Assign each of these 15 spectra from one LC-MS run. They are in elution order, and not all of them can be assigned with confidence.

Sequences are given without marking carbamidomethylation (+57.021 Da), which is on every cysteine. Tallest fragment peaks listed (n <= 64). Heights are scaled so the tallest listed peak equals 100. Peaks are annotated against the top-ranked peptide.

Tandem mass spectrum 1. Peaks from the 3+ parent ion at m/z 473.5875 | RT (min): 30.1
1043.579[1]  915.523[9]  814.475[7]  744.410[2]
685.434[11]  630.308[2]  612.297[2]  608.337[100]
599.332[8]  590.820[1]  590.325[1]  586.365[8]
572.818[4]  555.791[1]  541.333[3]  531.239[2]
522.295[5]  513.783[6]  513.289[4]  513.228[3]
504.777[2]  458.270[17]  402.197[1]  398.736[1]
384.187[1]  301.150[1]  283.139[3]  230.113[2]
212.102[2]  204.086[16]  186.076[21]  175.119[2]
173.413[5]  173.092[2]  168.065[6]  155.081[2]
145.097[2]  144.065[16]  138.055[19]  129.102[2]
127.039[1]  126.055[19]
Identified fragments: 175.119: y1 +R | 458.270: y4 +PSV | 586.365: y5 +K | 685.434: y6 +V | 814.475: y7 +E | 915.523: y8 +T | 1043.579: y9 +Q | 522.295: y9^2+ | 572.818: y10^2+ +T | 173.092: b2 +AT | 301.150: b3 +Q | 402.197: b4 +T | 531.239: b5 +E | 630.308: b6 +V | 398.736: y7-18^2+ | 513.289: y9-18^2+ | 513.783: y9-17^2+ | 155.081: b2-18 | 283.139: b3-18 | 384.187: b4-18 | 513.228: b5-18 | 612.297: b6-18 | 145.097: a2 | 138.055: HexNAc fragment oxonium | 144.065: HexNAc fragment oxonium | 168.065: HexNAc-2H2O oxonium | 186.076: HexNAc-H2O oxonium | 204.086: HexNAc oxonium | 608.337: Y0^2+ | 212.102: int. TQ-18 | 230.113: int. TQ
Top hit: ATQTEVKPSVR with O-linked sugar of composition HexNAc1 (+203.079 Da) (unlocalised)
Estimated probability: 0.90
Precursor neutral mass: 1417.741 Da

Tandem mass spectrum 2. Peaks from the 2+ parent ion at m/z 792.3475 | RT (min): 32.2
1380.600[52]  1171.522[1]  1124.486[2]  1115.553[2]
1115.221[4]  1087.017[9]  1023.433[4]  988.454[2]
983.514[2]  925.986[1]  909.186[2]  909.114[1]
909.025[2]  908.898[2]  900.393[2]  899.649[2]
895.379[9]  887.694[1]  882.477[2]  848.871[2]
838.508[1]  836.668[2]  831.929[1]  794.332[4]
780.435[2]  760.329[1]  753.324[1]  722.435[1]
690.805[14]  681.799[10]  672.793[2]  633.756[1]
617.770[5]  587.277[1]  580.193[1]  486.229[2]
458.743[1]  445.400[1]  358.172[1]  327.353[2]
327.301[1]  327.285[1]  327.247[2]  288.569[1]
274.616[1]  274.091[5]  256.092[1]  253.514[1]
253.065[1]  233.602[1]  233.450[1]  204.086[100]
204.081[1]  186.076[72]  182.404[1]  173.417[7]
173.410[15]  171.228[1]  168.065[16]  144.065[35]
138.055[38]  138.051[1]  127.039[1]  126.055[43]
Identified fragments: none
Top hit: unassigned
Precursor neutral mass: 1582.680 Da

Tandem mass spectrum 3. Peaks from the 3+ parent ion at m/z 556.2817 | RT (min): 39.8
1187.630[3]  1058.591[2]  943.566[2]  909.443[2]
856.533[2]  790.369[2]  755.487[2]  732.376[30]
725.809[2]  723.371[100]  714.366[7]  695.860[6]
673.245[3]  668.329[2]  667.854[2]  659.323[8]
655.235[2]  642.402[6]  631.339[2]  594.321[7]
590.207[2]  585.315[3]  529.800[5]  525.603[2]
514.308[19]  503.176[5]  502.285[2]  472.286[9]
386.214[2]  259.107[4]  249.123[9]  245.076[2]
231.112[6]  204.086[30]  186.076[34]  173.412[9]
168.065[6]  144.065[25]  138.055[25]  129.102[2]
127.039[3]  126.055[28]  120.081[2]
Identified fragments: 514.308: y4 | 642.402: y5 +K | 755.487: y6 +L | 856.533: y7 +T | 943.566: y8 +S | 472.286: y8^2+ | 1058.591: y9 +D | 529.800: y9^2+ | 1187.630: y10 +E | 594.321: y10^2+ | 667.854: y11^2+ +F | 659.323: b11^2+ | 129.102: y1-18 | 585.315: y10-18^2+ | 259.107: b2-18 | 503.176: b4-18 | 590.207: b5-18 | 249.123: a2 | 138.055: HexNAc fragment oxonium | 144.065: HexNAc fragment oxonium | 168.065: HexNAc-2H2O oxonium | 186.076: HexNAc-H2O oxonium | 204.086: HexNAc oxonium | 732.376: Y0^2+ | 245.076: int. ED | 120.081: imm. F
Top hit: EFEDSTLKPNRK and O-linked sugar of composition HexNAc1 (+203.079 Da), position not fixed by the fragments
Estimated probability: 0.90
Precursor neutral mass: 1665.823 Da

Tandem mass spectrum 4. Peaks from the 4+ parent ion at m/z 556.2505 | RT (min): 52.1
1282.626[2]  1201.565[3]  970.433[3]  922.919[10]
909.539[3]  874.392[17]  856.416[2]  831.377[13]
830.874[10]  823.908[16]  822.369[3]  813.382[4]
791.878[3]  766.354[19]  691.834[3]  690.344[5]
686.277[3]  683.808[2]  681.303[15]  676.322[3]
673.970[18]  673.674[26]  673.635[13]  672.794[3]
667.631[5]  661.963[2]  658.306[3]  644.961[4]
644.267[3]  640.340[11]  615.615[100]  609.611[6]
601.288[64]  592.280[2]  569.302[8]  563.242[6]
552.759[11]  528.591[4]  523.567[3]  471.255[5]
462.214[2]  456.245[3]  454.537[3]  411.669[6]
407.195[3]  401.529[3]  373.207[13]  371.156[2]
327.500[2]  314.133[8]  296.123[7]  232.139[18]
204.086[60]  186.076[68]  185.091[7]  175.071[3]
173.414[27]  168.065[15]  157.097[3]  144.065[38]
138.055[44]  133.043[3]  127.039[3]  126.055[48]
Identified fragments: 232.139: y2 +GR | 563.242: y5 +SED | 676.322: y6 +I | 813.382: y7 +H | 407.195: y7^2+ | 552.759: y10^2+ +PGH | 1201.565: y11 +P | 601.288: y11^2+ | 681.303: y12^2+ +C | 454.537: y12^3+ | 766.354: y14^2+ +GL | 830.874: y15^2+ +E | 874.392: y16^2+ +S | 922.919: y17^2+ +P | 615.615: y17^3+ | 175.071: b2 +SS | 658.306: b7 | 592.280: y11-18^2+ | 672.794: y12-17^2+ | 822.369: y15-17^2+ | 138.055: HexNAc fragment oxonium | 144.065: HexNAc fragment oxonium | 168.065: HexNAc-2H2O oxonium | 186.076: HexNAc-H2O oxonium | 204.086: HexNAc oxonium | 673.635: Y0^3+ | 157.097: int. SP-28 | 185.091: int. SP | 296.123: int. PSE-18 | 314.133: int. PSE | 371.156: int. PSEG | 644.267: int. PSEGLC | 133.043: imm. C(cam) | 673.970: Y0^3+ 13C | 831.377: y15^2+ 13C
Top hit: SSPSEGLCPPGHHISEDGR with O-linked sugar of composition HexNAc1 (+203.079 Da) (unlocalised)
Estimated probability: 0.90
Precursor neutral mass: 2220.973 Da

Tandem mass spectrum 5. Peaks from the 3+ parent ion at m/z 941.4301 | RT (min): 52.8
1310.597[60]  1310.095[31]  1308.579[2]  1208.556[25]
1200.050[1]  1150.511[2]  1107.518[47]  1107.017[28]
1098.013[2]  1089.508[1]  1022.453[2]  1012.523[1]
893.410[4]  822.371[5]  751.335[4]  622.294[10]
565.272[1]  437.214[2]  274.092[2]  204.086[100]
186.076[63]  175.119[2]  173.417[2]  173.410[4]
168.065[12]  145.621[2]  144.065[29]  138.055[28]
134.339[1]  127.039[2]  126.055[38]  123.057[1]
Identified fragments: 175.119: y1 +R | 437.214: y3 +FD | 565.272: y4 +Q | 622.294: y5 +G | 751.335: y6 +E | 822.371: y7 +A | 893.410: y8 +A | 1022.453: y9 +E | 1150.511: y11 +GA | 1308.579: y13 +SA | 138.055: HexNAc fragment oxonium | 144.065: HexNAc fragment oxonium | 168.065: HexNAc-2H2O oxonium | 186.076: HexNAc-H2O oxonium | 204.086: HexNAc oxonium | 1107.017: Y0^2+ | 1208.556: Y1^2+ | 1107.518: Y0^2+ 13C
Top hit: KAEATTTTTSAGAEAAEGQFDR plus O-linked sugar of composition HexNAc3 (+609.238 Da), site not determined
Estimated probability: 0.90
Precursor neutral mass: 2821.268 Da

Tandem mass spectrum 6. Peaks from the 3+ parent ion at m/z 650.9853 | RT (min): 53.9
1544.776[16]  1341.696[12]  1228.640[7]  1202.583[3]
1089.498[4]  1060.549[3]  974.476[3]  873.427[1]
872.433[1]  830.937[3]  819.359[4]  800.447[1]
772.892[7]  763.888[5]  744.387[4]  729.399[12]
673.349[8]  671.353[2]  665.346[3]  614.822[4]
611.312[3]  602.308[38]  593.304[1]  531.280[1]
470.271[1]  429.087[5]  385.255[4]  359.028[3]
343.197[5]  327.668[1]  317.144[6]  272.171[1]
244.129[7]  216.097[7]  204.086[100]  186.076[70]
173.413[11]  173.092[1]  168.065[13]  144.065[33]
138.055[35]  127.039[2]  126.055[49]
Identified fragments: none
Top hit: unidentified
Precursor neutral mass: 1949.934 Da

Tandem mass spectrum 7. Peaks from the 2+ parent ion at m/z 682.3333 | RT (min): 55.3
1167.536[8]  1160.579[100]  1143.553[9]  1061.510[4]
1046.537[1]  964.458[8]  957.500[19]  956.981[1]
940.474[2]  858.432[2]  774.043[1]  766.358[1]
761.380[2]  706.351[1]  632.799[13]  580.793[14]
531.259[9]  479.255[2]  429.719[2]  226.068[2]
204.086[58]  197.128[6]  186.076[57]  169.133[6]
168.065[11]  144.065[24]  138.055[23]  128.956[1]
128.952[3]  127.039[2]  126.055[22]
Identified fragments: none
Top hit: not identified
Precursor neutral mass: 1362.652 Da

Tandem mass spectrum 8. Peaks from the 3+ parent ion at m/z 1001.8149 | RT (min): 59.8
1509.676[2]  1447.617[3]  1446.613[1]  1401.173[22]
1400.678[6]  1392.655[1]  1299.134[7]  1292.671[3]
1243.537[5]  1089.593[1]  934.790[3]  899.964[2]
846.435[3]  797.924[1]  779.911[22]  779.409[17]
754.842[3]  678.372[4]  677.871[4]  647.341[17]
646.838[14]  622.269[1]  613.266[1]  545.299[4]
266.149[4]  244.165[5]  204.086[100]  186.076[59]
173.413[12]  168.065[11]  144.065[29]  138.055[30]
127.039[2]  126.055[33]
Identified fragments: none
Top hit: unidentified
Precursor neutral mass: 3002.423 Da

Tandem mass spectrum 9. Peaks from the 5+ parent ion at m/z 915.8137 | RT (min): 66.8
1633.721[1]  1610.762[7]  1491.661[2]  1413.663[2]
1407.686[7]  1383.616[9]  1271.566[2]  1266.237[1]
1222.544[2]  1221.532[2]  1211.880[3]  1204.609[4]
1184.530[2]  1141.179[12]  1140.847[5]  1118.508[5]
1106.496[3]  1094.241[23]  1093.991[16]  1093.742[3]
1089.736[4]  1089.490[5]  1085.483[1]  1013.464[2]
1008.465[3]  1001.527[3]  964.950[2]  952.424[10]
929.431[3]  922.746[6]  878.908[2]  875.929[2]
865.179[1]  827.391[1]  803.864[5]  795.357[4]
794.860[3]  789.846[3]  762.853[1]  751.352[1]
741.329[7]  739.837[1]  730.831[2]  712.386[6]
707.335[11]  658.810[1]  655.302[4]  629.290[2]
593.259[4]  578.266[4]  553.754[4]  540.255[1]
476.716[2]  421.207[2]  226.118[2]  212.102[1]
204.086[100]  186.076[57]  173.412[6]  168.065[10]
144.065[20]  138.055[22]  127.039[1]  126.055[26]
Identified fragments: none
Top hit: not identified
Precursor neutral mass: 4574.032 Da

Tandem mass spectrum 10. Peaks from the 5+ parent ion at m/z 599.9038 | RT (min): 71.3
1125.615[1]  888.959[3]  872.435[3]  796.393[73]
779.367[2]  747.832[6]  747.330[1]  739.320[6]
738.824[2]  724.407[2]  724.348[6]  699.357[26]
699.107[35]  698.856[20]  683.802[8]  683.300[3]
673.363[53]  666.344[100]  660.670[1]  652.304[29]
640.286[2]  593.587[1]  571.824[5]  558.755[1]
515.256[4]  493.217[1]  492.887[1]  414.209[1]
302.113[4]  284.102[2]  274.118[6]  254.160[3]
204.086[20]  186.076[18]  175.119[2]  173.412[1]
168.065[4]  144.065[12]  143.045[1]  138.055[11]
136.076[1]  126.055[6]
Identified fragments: none
Top hit: unidentified
Precursor neutral mass: 2994.483 Da

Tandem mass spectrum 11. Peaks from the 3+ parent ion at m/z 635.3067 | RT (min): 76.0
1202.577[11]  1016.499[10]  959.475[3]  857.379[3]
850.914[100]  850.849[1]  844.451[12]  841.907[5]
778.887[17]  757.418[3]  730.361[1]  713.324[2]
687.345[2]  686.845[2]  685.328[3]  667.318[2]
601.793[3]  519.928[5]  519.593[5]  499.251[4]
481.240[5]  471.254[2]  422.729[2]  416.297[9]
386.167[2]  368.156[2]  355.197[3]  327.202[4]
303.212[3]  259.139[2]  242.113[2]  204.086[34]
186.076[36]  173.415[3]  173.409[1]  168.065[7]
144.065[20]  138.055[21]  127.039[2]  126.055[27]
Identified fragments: 303.212: y2 +RK | 416.297: y3 +I | 757.418: y6 +PED | 844.451: y7 +S | 422.729: y7^2+ | 959.475: y8 +D | 1016.499: y9 +G | 1202.577: y10 +W | 601.793: y10^2+ | 686.845: y12^2+ +GI | 730.361: y13^2+ +S | 778.887: y14^2+ +P | 519.593: y14^3+ | 242.113: b3 +GSP | 386.167: b5 +SG | 499.251: b6 +I | 685.328: b7 +W | 857.379: b9 +GD | 368.156: b5-18 | 481.240: b6-18 | 667.318: b7-18 | 471.254: a6 | 138.055: HexNAc fragment oxonium | 144.065: HexNAc fragment oxonium | 168.065: HexNAc-2H2O oxonium | 186.076: HexNAc-H2O oxonium | 204.086: HexNAc oxonium | 850.914: Y0^2+ | 355.197: int. PSGI | 519.928: y14^3+ 13C | 687.345: y12^2+ 13C
Top hit: GSPSGIWGDSPEDIRK with O-linked sugar of composition HexNAc1 (+203.079 Da) (unlocalised)
Estimated probability: 0.90
Precursor neutral mass: 1902.898 Da

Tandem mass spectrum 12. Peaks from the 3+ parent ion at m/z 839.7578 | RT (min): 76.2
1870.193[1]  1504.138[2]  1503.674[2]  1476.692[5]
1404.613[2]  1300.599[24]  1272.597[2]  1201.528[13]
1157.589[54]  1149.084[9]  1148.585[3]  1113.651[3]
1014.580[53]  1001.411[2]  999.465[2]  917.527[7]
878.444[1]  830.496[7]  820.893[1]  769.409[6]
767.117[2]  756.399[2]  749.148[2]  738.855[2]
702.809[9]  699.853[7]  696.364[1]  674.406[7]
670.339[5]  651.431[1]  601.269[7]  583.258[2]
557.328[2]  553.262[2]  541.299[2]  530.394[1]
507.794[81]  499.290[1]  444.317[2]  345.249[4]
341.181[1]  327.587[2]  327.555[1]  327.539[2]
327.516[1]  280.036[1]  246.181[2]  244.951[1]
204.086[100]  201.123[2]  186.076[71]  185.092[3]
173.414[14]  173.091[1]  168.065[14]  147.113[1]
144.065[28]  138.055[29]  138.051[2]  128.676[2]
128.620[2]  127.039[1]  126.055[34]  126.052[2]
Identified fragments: 147.113: y1 +K | 246.181: y2 +V | 345.249: y3 +V | 444.317: y4 +V | 674.406: y6 +TE | 830.496: y8 +GV | 917.527: y9 +S | 1014.580: y10 +P | 507.794: y10^2+ | 1113.651: y11 +V | 557.328: y11^2+ | 878.444: y17^2+ | 201.123: b2 +VT | 696.364: b7 | 999.465: b10 +TSD | 1201.528: b12 +SD | 601.269: b12^2+ | 1300.599: b13 +V | 820.893: b17^2+ | 541.299: b6-18 | 1272.597: a13 | 138.055: HexNAc fragment oxonium | 144.065: HexNAc fragment oxonium | 168.065: HexNAc-2H2O oxonium | 186.076: HexNAc-H2O oxonium | 204.086: HexNAc oxonium | 1157.589: Y0^2+ | 185.092: int. PS | 341.181: int. VPSG
Top hit: VTTVASHTSDSDVPSGVTEVVVK plus O-linked sugar of composition HexNAc1 (+203.079 Da), site not determined
Estimated probability: 0.90
Precursor neutral mass: 2516.252 Da

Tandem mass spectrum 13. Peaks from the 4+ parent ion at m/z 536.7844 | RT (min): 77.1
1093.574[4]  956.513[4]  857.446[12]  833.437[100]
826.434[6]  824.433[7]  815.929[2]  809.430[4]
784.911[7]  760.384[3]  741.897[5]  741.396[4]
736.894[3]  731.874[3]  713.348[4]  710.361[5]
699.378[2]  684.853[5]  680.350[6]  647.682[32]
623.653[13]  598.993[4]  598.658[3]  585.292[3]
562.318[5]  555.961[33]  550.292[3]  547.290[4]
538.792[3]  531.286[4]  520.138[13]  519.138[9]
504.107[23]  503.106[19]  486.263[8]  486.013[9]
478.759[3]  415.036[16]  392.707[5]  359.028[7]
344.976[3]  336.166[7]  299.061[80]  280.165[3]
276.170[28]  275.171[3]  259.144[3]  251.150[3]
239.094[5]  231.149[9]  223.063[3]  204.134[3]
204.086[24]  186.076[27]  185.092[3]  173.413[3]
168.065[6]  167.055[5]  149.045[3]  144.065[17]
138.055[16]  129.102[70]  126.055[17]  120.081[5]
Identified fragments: 204.134: y2 +GK | 275.171: y3 +A | 562.318: y6 +SSL | 699.378: y7 +H | 857.446: y9 +GT | 956.513: y10 +V | 478.759: y10^2+ | 1093.574: y11 +H | 547.290: y11^2+ | 684.853: y13^2+ +FQ | 741.396: y14^2+ +L | 784.911: y15^2+ +S | 833.437: y16^2+ +P | 555.961: y16^3+ | 598.658: y17^3+ +K | 276.170: b2 +FK | 129.102: y1-18 | 824.433: y16-18^2+ | 259.144: b2-17 | 138.055: HexNAc fragment oxonium | 144.065: HexNAc fragment oxonium | 168.065: HexNAc-2H2O oxonium | 186.076: HexNAc-H2O oxonium | 204.086: HexNAc oxonium | 486.013: Y0^4+ | 647.682: Y0^3+ | 185.092: int. PS | 710.361: int. PSLFQH | 120.081: imm. F | 486.263: Y0^4+ 13C | 598.993: y17^3+ 13C | 741.897: y14^2+ 13C
Top hit: FKPSLFQHVGTHSSLAGK, carrying O-linked sugar of composition HexNAc1 (+203.079 Da) at an undetermined site
Estimated probability: 0.90
Precursor neutral mass: 2143.108 Da

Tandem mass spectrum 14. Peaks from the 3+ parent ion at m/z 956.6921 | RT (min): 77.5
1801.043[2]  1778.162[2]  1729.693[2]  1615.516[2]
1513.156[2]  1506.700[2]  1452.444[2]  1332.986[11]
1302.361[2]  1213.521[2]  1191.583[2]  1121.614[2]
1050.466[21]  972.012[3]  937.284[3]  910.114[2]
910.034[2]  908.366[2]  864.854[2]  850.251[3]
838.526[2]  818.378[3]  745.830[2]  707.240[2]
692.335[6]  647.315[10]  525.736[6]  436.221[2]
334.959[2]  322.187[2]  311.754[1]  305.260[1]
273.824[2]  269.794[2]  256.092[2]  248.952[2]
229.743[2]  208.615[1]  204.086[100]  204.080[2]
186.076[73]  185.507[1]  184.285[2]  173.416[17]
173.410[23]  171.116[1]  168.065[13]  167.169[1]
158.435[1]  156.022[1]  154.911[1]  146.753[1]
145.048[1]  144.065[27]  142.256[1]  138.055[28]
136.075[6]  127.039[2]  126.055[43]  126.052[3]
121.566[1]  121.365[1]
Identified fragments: none
Top hit: none found
Precursor neutral mass: 2867.054 Da

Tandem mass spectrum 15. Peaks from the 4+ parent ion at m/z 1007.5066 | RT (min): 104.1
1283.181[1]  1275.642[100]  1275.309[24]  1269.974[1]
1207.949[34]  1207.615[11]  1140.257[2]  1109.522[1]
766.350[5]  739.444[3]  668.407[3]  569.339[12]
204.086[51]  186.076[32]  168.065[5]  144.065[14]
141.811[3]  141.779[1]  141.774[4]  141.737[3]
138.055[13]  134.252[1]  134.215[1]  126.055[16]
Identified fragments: none
Top hit: no confident match
Precursor neutral mass: 4025.997 Da

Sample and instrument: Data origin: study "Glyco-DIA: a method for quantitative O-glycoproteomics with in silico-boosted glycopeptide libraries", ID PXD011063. The biological source of the sample is Homo sapiens. Conditions of this sample: material: cells; extract: tryptic digest, VVA lectin enrichment (Tn glycopeptides). Enzyme: trypsin. Run on Orbitrap Fusion, fragmented with HCD.